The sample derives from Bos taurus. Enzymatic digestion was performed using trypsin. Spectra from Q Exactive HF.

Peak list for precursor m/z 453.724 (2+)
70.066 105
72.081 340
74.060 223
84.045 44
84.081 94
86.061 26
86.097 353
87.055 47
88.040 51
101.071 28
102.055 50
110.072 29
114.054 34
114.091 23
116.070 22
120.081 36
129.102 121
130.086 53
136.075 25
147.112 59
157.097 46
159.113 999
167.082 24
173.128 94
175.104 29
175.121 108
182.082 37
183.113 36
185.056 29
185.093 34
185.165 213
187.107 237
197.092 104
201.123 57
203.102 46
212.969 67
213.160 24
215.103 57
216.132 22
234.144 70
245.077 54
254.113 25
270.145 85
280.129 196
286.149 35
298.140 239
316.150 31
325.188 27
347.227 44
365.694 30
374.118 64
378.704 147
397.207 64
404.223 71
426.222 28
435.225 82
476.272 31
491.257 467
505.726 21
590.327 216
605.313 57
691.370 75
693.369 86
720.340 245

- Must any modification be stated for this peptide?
  No, none.

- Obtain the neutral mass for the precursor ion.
  Subtract 1.00728 from the m/z and multiply the result by 2: 905.433 Da.

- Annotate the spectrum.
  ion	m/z
y1 +K	147.112
y2 +S	234.144
y3 +L	347.227
y4 +E	476.272
y5 +E	605.313
y6 +D	720.340
b2 +SV	187.107
y1-H2O	129.102
y1-NH3	130.086
y2-H2O	216.132
a2	159.113
int DEE	374.118
imm V	72.081
imm E-H2O	84.045
imm K-NH3	84.081
imm L/I	86.097
imm D	88.040
imm E	102.055

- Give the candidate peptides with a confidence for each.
  SVDEELSK
How sure: confident

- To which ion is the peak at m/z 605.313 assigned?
  The ion y5 gives the peak at m/z 605.313; it corresponds to the last 5 residues (EELSK), charge 1+.

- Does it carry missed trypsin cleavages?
  Zero.

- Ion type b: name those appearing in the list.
  b2.

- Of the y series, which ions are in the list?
  y1, y2, y3, y4, y5 and y6.